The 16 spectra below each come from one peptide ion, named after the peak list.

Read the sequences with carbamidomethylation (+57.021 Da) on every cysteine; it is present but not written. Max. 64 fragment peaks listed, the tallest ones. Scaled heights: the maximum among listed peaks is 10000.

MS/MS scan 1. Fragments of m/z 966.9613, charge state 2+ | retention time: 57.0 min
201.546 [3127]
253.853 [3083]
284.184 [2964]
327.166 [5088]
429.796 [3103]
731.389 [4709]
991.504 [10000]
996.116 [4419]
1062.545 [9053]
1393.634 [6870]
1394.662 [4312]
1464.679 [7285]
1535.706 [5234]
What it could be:
1. APASAAASEDAPYPVCTVR [90%]
Mods: only the fixed ones; Chemical formula: C82H129N23O29S; Calculated monoisotopic mass: 1931.9047 Da; Species: Homo sapiens
Peak labels:
327.166,b4
731.389,y6
991.504,y8
1062.545,y9
1393.634,y12
1464.679,y13
1535.706,y14

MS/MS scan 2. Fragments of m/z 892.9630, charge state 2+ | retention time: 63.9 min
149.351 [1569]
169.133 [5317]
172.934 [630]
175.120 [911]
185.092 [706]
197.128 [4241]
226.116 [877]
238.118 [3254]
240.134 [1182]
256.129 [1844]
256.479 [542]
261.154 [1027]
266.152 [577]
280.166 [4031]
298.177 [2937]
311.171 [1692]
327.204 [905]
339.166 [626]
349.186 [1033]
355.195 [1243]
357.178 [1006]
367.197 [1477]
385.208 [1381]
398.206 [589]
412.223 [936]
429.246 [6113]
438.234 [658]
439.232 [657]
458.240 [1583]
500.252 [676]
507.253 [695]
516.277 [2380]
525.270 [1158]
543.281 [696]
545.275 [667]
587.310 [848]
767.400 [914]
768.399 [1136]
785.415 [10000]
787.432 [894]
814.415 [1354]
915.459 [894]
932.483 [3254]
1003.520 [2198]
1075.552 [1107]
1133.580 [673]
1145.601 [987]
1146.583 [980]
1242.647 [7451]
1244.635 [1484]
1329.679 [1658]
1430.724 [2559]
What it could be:
1. ASPVTSPAAAFPTASPANK [99%]
Mods: none; Chemical formula: C79H125N21O26; Calculated monoisotopic mass: 1783.9105 Da; Species: Homo sapiens
Peak labels:
169.133,int. PV-CO
185.092,int. SP
197.128,int. PV
238.118,b3-H2O
240.134,int. PAA
256.129,b3
261.154,y2
280.166,int. PVT-H2O
298.177,int. PVT
311.171,int. PAAA
327.204,a4
355.195,b4
357.178,int. TSPA
385.208,int. SPVT
412.223,y4-NH3
429.246,y4
438.234,b5-H2O
458.240,int. PAAAF
516.277,y5
525.270,b6-H2O
543.281,b6
587.310,y6
767.400,y8-H2O
785.415,y8
915.459,y9-NH3
932.483,y9
1003.520,y10
1145.601,y12
1242.647,y13
1329.679,y14
1430.724,y15

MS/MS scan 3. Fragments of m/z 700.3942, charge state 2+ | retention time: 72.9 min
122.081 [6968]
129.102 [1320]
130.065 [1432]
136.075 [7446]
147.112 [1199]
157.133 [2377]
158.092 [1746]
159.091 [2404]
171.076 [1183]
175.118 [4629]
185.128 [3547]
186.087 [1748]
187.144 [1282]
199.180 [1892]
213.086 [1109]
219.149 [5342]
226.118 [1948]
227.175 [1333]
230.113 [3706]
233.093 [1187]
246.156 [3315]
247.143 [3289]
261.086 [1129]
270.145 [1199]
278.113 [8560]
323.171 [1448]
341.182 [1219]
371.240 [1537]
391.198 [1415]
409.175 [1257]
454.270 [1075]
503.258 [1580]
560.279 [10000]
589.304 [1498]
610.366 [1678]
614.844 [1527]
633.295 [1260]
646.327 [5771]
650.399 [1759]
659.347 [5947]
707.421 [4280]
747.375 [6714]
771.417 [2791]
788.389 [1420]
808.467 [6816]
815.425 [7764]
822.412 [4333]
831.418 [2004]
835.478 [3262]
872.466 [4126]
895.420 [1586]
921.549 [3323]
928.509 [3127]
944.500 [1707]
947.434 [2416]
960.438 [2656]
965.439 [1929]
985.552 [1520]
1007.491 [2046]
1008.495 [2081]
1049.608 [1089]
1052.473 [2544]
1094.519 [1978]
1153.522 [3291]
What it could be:
1. LASSILPNGAESLK [90%]
Mods: none; Chemical formula: C61H106N16O21; Calculated monoisotopic mass: 1398.7718 Da; Species: Homo sapiens
Peak labels:
129.102,y1-H2O
147.112,y1
157.133,a2
185.128,b2
341.182,b4-H2O
454.270,b5-H2O
815.425,y8
835.478,b9-H2O
928.509,y9

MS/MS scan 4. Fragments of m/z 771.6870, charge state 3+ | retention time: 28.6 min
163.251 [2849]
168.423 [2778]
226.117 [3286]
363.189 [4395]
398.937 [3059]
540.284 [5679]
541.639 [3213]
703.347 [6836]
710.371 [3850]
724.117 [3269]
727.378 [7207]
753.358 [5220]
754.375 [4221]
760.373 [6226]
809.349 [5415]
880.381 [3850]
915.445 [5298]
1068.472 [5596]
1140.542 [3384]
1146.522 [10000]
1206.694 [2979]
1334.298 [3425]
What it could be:
1. RTGGPAYGPSSDVSTASETESEK [90%]
Mods: none; Chemical formula: C94H149N27O41; Calculated monoisotopic mass: 2312.0404 Da; Species: Homo sapiens
Peak labels:
226.117,int. GPA
363.189,y3
540.284,b6
703.347,b7
760.373,b8
809.349,y7
880.381,y8
1068.472,y10
1146.522,b12

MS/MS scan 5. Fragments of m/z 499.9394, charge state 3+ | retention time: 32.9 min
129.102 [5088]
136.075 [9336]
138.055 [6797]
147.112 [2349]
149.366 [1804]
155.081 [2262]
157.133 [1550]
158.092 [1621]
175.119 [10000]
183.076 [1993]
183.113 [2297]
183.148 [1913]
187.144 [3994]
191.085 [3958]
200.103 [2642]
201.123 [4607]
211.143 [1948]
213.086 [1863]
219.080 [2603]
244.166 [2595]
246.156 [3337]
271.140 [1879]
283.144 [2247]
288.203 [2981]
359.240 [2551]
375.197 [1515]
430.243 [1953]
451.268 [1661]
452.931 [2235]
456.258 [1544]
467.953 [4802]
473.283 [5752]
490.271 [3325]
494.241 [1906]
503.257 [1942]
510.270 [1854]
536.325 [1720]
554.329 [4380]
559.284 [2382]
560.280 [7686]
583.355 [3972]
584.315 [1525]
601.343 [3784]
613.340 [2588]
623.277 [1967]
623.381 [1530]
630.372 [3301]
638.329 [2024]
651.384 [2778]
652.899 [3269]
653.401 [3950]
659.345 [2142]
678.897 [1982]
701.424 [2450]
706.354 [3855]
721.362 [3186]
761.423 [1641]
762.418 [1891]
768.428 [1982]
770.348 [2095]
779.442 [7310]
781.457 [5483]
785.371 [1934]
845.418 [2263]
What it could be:
1. KPLAGSVDEQNALR [99%]
Mods: none; Chemical formula: C63H108N20O22; Calculated monoisotopic mass: 1496.7947 Da; Species: Homo sapiens
Peak labels:
158.092,y1-NH3
175.119,y1
288.203,y2
359.240,y3
456.258,y4-NH3
473.283,y4
536.325,b6-H2O
554.329,b6
584.315,y5-NH3
601.343,y5
653.401,b7
768.428,b8
845.418,y7

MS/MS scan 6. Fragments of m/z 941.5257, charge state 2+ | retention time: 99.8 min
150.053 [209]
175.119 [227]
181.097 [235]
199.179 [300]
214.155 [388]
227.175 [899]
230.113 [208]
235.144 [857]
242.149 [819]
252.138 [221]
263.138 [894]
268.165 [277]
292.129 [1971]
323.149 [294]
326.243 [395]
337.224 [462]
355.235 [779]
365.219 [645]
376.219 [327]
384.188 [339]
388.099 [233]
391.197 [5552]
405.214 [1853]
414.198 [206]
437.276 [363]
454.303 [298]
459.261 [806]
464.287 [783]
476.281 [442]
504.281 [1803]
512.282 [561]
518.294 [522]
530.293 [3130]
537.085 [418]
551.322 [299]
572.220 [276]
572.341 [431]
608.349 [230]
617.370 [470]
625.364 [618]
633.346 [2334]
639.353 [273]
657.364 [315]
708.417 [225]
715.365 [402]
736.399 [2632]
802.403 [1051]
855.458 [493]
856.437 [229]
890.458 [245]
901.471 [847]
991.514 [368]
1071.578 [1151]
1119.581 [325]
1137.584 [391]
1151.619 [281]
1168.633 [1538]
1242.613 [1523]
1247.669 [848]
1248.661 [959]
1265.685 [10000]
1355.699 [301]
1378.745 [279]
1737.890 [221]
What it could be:
1. VYQLLPPGIVSGQPGTQK [99%]
Mods: none; Chemical formula: C86H140N22O25; Calculated monoisotopic mass: 1881.0360 Da; Species: Homo sapiens
Peak labels:
199.179,int. LL-CO
214.155,int. QL-CO
227.175,int. LL
230.113,int. TQ
235.144,a2
242.149,int. QL
263.138,b2
268.165,int. PGI
292.129,int. YQ
355.235,int. QLL
365.219,int. LPPG
376.219,y3
384.188,int. QPGT
391.197,b3
405.214,int. YQL
464.287,int. PPGIV
504.281,b4
512.282,y5-H2O
518.294,int. YQLL
530.293,y5
551.322,int. PPGIVS
617.370,b5
633.346,y13²⁺
802.403,y8
901.471,y9
1071.578,y11
1168.633,y12
1247.669,y13-H2O
1248.661,y13-NH3
1265.685,y13

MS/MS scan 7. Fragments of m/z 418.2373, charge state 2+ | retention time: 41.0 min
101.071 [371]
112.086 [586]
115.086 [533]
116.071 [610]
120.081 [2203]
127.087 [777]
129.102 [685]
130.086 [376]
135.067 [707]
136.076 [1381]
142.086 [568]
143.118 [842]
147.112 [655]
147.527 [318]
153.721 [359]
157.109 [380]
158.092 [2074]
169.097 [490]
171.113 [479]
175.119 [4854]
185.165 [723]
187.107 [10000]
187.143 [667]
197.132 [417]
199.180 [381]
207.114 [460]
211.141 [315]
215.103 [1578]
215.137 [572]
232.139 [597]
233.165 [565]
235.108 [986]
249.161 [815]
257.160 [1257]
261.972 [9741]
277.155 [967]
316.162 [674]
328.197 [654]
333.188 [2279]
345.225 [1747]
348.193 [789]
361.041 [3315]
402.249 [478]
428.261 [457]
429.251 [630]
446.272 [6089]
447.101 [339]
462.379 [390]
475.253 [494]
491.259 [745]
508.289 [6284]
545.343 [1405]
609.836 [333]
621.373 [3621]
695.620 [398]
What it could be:
1. DVIYAVR [98%]
Mods: none; Chemical formula: C38H62N10O11; Calculated monoisotopic mass: 834.4600 Da; Species: Homo sapiens
Peak labels:
112.086,imm R-NH3
136.076,imm Y
143.118,int. AV-CO
157.109,y1-H2O
158.092,y1-NH3
171.113,int. AV
175.119,y1
187.107,a2
207.114,int. YA-CO
215.103,b2
235.108,int. YA
249.161,int. IY-CO
257.160,y2-NH3
277.155,int. IY
328.197,y3-NH3
345.225,y3
348.193,int. IYA
508.289,y4
621.373,y5

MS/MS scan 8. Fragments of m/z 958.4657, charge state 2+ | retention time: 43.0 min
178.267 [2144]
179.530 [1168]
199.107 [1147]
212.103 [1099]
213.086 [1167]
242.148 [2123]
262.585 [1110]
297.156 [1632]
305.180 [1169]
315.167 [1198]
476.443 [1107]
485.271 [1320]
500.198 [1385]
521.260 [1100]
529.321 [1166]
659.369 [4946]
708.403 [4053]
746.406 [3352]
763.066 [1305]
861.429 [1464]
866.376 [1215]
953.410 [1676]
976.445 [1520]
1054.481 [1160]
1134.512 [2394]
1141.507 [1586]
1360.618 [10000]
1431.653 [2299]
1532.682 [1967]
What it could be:
1. AALQTAPESADDSPSQLSK [90%]
Mods: none; Chemical formula: C79H130N22O33; Calculated monoisotopic mass: 1914.9171 Da; Species: Homo sapiens
Peak labels:
242.148,int. LQ
485.271,b5
500.198,int. PESAD
659.369,y6
746.406,y7
861.429,y8
976.445,y9
1134.512,y11
1360.618,y13
1431.653,y14
1532.682,y15

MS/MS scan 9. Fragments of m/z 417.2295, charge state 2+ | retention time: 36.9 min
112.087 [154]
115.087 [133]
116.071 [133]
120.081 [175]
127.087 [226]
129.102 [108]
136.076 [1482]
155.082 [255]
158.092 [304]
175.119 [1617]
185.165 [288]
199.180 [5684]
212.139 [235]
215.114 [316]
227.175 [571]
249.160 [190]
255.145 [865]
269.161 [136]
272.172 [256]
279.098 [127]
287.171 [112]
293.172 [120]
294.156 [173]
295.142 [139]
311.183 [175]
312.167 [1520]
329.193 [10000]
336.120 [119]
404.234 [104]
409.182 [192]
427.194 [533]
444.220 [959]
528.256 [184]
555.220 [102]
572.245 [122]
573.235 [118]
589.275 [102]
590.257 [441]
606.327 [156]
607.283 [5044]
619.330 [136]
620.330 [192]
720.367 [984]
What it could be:
1. LIYDGPR [99%]
Mods: none; Chemical formula: C38H60N10O11; Calculated monoisotopic mass: 832.4443 Da; Species: Homo sapiens
Peak labels:
112.087,imm R-NH3
127.087,int. GP-CO
136.076,imm Y
155.082,int. GP
158.092,y1-NH3
175.119,y1
199.180,a2
227.175,b2
255.145,y2-NH3
272.172,y2
279.098,int. YD
295.142,y5-H2O²⁺
311.183,y3-H2O
312.167,y3-NH3
329.193,y3
336.120,int. YDG
427.194,y4-NH3
444.220,y4
589.275,y5-H2O
590.257,y5-NH3
607.283,y5
720.367,y6

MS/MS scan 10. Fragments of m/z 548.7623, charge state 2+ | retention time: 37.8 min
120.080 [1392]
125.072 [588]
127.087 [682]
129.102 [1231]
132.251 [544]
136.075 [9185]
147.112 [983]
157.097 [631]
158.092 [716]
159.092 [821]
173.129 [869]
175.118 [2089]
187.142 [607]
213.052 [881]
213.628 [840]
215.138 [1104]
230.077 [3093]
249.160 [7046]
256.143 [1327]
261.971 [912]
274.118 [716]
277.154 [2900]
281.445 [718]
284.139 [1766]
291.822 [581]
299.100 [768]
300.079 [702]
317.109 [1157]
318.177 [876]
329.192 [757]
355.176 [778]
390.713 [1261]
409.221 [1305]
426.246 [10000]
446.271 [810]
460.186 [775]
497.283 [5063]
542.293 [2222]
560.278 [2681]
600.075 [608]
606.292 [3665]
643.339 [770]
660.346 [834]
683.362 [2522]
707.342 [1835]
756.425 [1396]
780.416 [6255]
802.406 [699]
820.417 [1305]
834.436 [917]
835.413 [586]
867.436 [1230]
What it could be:
1. NDSPWAPPGR [99%]
Mods: none; Chemical formula: C48H69N15O15; Calculated monoisotopic mass: 1095.5098 Da; Species: Homo sapiens
Peak labels:
158.092,y1-NH3
159.092,imm W
175.118,y1
213.052,b2-NH3
230.077,b2
256.143,int. PW-CO
284.139,int. PW
299.100,b3-H2O
300.079,b3-NH3
317.109,b3
329.192,y3
355.176,int. PWA
390.713,y7²⁺
409.221,y4-NH3
426.246,y4
497.283,y5
683.362,y6
780.416,y7

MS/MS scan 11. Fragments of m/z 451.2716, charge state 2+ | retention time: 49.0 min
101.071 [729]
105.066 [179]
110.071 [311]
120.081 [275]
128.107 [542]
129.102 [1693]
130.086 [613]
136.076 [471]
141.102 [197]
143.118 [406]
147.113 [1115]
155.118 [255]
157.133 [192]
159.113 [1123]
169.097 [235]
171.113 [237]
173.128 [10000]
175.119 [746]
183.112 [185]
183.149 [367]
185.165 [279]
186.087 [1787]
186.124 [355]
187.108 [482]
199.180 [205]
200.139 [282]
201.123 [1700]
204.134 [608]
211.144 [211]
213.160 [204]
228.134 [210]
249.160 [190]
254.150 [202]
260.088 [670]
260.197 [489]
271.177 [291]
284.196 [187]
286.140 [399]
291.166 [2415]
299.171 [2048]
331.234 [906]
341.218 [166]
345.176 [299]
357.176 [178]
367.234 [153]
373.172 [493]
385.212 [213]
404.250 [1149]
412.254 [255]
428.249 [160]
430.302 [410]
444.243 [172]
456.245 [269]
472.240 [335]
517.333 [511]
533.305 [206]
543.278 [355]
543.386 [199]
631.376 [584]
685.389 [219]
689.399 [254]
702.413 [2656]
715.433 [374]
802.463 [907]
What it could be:
1. VSGDLVALK [99%]
Mods: none; Chemical formula: C40H72N10O13; Calculated monoisotopic mass: 900.5280 Da; Species: Homo sapiens
Peak labels:
129.102,y1-H2O
130.086,y1-NH3
147.113,y1
159.113,a2
169.097,b2-H2O
187.108,b2
260.197,y2
331.234,y3
430.302,y4
444.243,a5
472.240,b5
543.386,y5
715.433,y7
802.463,y8

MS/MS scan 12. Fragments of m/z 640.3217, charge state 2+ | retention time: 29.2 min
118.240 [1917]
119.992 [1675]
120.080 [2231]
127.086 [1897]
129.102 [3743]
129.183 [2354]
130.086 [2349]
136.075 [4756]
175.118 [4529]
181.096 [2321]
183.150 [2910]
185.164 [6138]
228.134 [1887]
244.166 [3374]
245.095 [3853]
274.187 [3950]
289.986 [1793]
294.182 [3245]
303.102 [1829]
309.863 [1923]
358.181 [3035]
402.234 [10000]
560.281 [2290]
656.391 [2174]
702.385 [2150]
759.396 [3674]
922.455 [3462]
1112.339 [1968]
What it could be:
1. M[+15.9949]PIYGTAQPSAK [90%]
Mods: oxidation on M1; Chemical formula: C56H90N14O18S; Calculated monoisotopic mass: 1278.6278 Da; Species: Homo sapiens
Peak labels:
129.102,y1-H2O
130.086,y1-NH3
136.075,imm Y
181.096,b2-CH4SO
245.095,b2
294.182,b3-CH4SO
358.181,b3
402.234,y4
702.385,y7
759.396,y8
922.455,y9

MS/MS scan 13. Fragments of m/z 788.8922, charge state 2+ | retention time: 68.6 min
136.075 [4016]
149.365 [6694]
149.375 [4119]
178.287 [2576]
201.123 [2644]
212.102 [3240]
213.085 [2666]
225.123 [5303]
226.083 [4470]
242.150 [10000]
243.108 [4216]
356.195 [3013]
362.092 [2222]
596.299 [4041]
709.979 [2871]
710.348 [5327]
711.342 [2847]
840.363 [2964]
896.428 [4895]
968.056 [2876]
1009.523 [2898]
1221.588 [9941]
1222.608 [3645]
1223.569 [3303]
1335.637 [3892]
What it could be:
1. IQNPDLWNSYQAK [99%]
Mods: none; Chemical formula: C71H105N19O22; Calculated monoisotopic mass: 1575.7682 Da; Species: Homo sapiens
Peak labels:
136.075,imm Y
201.123,y2-NH3
212.102,int. NP
213.085,int. PD
225.123,b2-NH3
242.150,b2
243.108,int. QN
356.195,b3
596.299,y5
710.348,y6
896.428,y7
1009.523,y8
1221.588,y10
1335.637,y11

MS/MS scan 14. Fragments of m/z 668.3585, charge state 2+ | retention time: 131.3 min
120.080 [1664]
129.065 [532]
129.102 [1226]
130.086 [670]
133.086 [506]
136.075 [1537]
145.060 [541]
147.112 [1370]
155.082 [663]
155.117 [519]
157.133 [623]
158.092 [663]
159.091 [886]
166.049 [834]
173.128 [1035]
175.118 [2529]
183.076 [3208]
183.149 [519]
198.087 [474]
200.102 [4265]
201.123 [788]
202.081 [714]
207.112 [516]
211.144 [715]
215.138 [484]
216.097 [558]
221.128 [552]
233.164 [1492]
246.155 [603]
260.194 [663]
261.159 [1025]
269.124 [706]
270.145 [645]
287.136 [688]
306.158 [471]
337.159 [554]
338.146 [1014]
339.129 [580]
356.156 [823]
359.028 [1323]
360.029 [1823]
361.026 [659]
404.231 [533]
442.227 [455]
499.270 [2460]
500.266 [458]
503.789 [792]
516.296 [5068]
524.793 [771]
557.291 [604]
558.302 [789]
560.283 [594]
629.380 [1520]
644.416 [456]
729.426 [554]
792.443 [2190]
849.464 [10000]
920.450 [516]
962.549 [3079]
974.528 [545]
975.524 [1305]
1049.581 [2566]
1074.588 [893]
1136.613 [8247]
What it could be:
1. AQSSLGYIPLMR [99%]
Mods: none; Chemical formula: C59H98N16O17S; Calculated monoisotopic mass: 1334.7017 Da; Species: Homo sapiens
Peak labels:
136.075,imm Y
158.092,y1-NH3
173.128,int. SL-CO
175.118,y1
183.076,b2-NH3
183.149,int. IP-CO
198.087,int. QS-H2O
200.102,b2
201.123,int. SL
211.144,int. IP
216.097,int. QS
269.124,b3-H2O
287.136,b3
306.158,y2
356.156,b4-H2O
499.270,y4-NH3
516.296,y4
629.380,y5
792.443,y6
849.464,y7
962.549,y8
1049.581,y9
1136.613,y10

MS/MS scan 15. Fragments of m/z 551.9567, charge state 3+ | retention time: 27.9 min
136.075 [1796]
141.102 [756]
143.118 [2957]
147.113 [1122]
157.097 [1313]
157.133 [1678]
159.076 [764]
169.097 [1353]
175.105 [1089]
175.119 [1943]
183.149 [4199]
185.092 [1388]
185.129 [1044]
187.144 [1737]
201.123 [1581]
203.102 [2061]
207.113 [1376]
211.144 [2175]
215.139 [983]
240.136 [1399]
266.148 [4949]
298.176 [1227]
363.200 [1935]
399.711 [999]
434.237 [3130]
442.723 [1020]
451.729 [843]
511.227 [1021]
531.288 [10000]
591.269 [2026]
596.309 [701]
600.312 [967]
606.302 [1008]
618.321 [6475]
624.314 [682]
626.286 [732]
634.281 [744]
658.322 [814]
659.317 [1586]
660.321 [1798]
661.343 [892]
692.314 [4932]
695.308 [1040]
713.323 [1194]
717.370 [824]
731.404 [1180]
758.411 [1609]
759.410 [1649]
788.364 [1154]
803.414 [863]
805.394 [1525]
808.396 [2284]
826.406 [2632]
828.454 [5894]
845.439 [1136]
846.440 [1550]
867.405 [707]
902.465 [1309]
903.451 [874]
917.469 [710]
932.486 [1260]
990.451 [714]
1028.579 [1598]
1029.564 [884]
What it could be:
1. TTSQAHSLPLSPASTR [99%]
Mods: none; Chemical formula: C69H116N22O25; Calculated monoisotopic mass: 1652.8482 Da; Species: Homo sapiens
Peak labels:
141.102,int. PA-CO
159.076,int. AS
169.097,int. PA
175.105,a2
175.119,y1
183.149,int. LP-CO
185.092,b2-H2O
201.123,int. SL
203.102,b2
211.144,int. LP
266.148,y5²⁺
298.176,int. SLP
363.200,y3
434.237,y4
531.288,y5
600.312,y6-H2O
618.321,y6
626.286,b6
695.308,b7-H2O
713.323,b7
717.370,y14-H2O²⁺
731.404,y7
808.396,b8-H2O
826.406,b8
828.454,y8
1028.579,y10

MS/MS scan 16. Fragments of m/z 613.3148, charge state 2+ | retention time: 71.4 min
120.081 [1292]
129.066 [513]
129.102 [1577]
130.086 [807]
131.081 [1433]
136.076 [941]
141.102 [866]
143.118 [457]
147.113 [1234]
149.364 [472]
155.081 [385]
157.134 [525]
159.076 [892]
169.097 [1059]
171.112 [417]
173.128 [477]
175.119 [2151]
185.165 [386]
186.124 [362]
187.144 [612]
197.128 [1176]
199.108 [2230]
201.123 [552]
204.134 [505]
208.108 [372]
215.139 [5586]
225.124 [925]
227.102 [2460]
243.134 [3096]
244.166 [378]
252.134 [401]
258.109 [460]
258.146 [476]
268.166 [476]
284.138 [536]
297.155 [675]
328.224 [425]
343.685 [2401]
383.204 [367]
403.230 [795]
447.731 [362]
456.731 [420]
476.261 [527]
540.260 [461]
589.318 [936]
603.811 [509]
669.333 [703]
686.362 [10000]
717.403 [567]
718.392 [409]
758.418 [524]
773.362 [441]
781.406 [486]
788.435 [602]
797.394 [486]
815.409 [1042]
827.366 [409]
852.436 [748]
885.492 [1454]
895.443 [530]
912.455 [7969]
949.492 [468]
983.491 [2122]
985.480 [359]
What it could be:
1. ELAPEPWVER [99%]
Mods: none; Chemical formula: C56H84N14O17; Calculated monoisotopic mass: 1224.6139 Da; Species: Homo sapiens
Peak labels:
141.102,int. AP-CO
169.097,int. AP
175.119,y1
199.108,int. PE-CO
215.139,a2
225.124,b2-H2O
227.102,int. PE
243.134,b2
284.138,int. PW
343.685,y5²⁺
383.204,int. PWV
403.230,y3
447.731,y7-H2O²⁺
456.731,y7²⁺
540.260,b5
669.333,y5-NH3
686.362,y5
797.394,y6-H2O
815.409,y6
895.443,y7-NH3
912.455,y7
983.491,y8

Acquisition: The sample was taken from Homo sapiens. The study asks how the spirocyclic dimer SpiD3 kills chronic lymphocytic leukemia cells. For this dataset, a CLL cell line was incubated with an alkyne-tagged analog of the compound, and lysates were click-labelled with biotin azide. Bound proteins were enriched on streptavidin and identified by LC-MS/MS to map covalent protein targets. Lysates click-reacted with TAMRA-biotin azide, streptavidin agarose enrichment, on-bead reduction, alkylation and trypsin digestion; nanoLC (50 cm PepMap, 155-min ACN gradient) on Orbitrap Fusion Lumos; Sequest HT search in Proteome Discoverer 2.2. The sample: strain: OSU-CLL; material: cells; treatment: alkyne-tagged analog 19; time: 2 h; extract: click-chemistry biotin azide streptavidin pull-down, tryptic digest. Proteolysis was carried out with trypsin. The spectra come from Orbitrap Fusion Lumos, and fragmentation was by HCD.